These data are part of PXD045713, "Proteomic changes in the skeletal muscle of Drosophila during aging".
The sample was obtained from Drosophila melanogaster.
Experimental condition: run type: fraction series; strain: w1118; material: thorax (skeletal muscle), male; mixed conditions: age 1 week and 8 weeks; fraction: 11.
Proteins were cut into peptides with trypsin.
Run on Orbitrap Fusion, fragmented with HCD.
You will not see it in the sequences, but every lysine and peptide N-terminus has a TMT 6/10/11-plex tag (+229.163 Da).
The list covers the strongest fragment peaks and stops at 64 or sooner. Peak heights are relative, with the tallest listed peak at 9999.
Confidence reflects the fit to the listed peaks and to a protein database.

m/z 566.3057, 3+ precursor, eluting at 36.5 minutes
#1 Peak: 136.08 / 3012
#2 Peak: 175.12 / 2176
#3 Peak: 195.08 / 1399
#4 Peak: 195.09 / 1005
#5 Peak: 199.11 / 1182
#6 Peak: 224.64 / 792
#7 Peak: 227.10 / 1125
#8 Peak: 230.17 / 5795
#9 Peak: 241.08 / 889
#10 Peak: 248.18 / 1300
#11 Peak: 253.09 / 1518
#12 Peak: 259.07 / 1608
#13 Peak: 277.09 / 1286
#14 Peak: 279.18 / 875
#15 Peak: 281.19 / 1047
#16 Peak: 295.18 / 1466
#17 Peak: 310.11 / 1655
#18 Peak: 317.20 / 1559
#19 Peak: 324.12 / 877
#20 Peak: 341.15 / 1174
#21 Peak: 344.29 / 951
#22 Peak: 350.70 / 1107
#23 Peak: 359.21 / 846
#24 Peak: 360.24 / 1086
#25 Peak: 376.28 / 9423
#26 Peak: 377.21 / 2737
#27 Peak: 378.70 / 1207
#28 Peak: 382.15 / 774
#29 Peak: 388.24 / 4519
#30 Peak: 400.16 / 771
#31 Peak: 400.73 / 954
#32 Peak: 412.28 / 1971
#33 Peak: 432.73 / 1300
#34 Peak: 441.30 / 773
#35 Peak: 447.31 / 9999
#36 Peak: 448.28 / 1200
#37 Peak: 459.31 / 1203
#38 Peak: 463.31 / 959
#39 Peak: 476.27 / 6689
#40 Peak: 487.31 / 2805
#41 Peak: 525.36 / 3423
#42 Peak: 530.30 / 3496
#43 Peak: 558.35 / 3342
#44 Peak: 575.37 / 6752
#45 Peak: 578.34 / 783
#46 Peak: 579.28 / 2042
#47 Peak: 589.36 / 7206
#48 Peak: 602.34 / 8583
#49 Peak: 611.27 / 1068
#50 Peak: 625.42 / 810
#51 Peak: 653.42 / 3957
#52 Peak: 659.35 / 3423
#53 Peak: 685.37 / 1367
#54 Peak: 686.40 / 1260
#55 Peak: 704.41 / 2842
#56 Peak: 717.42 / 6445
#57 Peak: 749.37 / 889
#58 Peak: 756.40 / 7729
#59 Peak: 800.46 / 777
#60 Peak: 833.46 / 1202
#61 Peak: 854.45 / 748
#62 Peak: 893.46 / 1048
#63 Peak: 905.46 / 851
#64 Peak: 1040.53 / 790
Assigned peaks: 376.28 [y(1) +K]; 447.31 [y(2) +A]; 575.37 [y(3) +Q]; 704.41 [y(4) +E]; 833.46 [y(5) +E]; 377.21 [b(1) +M[Oxidation]]; 476.27 [b(2) +V]; 589.36 [b(3) +L]; 717.42 [b(4) +Q]; 558.35 [y(3)-17]; 686.40 [y(4)-18]; 412.28 [b(2)-64]; 525.36 [b(3)-64]; 653.42 [b(4)-64]; 800.46 [b(5)-64]; 448.28 [a(2)]; 230.17 [tag ion]
Best candidate: M[Oxidation]VLQM[Oxidation]EEQAK, very high
PTMs: oxidation on M1 and oxidation on M5 | Elemental formula: C66[13C]8H127N15[15N]2O23S2 | Intensity explained: 49% | Bonds covered: 9 of 9 | Protein: Stretchin-Mlck, isoform R (Strn-Mlck, A1ZA73) | Residues whose order the peaks leave open: none